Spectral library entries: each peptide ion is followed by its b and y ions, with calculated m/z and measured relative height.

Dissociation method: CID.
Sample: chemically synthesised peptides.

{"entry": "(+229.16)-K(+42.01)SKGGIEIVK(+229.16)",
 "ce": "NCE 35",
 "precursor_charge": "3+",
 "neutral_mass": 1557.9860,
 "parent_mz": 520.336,
 "mz": [238.18,294.72,308.21,336.72,359.24,365.23,376.28,400.28,415.78,421.77,444.29,472.80,475.34,486.29,487.31,536.85,542.83,580.37,588.43,592.37,615.40,672.42,717.47,729.45,830.55,842.53,887.58,971.57],
 "RelativeIntensity": [20,10,40,40,20,60,729,20,20,480,30,100,999,400,330,20,420,10,579,320,80,100,599,50,40,90,20,20],
 "ann": ["y2++","y3++","b3++","b4++","y4++","b5++","y1","b1","y5++","b6++","y6++","y7++","y2","b7++","b2","y8++","b8++","y9++","y3","b9++","b3","b4","y4","b5","y5","b6","y6","b7"]}

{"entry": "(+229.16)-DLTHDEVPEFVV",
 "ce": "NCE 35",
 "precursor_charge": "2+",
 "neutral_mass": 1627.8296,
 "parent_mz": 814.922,
 "mz": [345.20,470.73,493.27,520.27,559.33,568.79,590.32,633.31,689.39,696.39,706.85,756.38,940.46,1039.53,1265.62],
 "RelativeIntensity": [10,50,10,130,20,30,320,260,30,30,779,749,80,999,20],
 "ann": ["b1","b6++","y4","b7++","b3","b8++","y5","b9++","y6","b4","b10++","b11++","b6","b7","b9"]}

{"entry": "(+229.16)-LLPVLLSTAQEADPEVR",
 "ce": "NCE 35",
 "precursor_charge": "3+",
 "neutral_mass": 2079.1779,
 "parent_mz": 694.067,
 "mz": [274.19,343.25,403.23,456.34,472.23,500.28,507.75,553.39,558.27,601.79,615.31,652.46,658.33,686.35,764.40,765.54,815.39,878.63,943.45,965.66,1014.49,1066.71,1115.53,1137.74,1202.56,1580.91],
 "RelativeIntensity": [70,50,20,130,60,999,10,10,30,40,519,170,60,290,20,240,190,380,260,110,80,40,10,120,20,30],
 "ann": ["y2","b1","y3","b2","y8++","y4","y9++","b3","y10++","y11++","y5","b4","y12++","y6","y14++","b5","y7","b6","y8","b7","y9","b8","y10","b9","y11","b13"]}

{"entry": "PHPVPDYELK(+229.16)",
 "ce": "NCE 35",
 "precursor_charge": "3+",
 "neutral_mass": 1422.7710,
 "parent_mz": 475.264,
 "mz": [235.12,245.18,309.70,322.16,376.28,391.24,403.70,431.24,448.75,468.22,489.36,497.28,524.76,528.29,595.34,618.40,643.32,663.87,806.38,935.43],
 "RelativeIntensity": [30,110,50,20,849,90,110,180,20,390,549,120,999,20,50,110,80,80,60,150],
 "ann": ["b2","y2++","y3++","b6++","y1","y4++","b7++","b4","y5++","b8++","y2","y6++","b9++","b5","y8++","y3","b6","y9++","b7","b8"]}

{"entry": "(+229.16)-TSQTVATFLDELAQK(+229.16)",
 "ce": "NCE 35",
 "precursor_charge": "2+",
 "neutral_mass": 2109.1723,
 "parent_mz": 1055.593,
 "mz": [331.22,376.28,418.25,504.33,546.31,575.37,647.36,682.88,688.46,732.42,746.42,782.94,817.50,846.97,890.49,918.51,932.53,1045.61,1065.58,1178.66,1192.68,1293.73,1364.76,1422.73,1463.83,1535.82,1564.88,1606.85,1692.94,1734.91,1779.97],
 "RelativeIntensity": [21,269,107,269,150,333,365,11,215,21,376,11,999,64,247,376,387,193,86,107,311,838,440,161,129,172,86,183,21,140,140],
 "ann": ["b1","y1","b2","y2","b3","y3","b4","y10++","y4","y11++","b5","y12++","y5","y13++","y14++","b7","y6","y7","b8","b9","y8","y9","y10","b11","y11","b12","y12","b13","y13","b14","y14"]}

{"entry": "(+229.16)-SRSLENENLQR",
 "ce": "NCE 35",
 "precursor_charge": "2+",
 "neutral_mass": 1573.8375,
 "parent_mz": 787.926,
 "mz": [303.18,317.20,401.73,416.26,458.76,473.30,523.28,530.30,560.34,580.30,629.83,636.84,659.35,673.42,700.87,773.39,802.46,902.43,916.50,1015.52,1045.55,1102.55,1159.59,1272.67,1400.73],
 "RelativeIntensity": [25,51,51,76,63,139,114,797,51,392,101,316,114,177,999,797,519,76,164,190,594,493,139,177,569],
 "ann": ["y2","b1","b5++","y3","b6++","b2","b7++","y4","b3","b8++","y10++","b9++","y5","b4","b10++","y6","b5","y7","b6","y8","b7","y9","b8","b9","b10"]}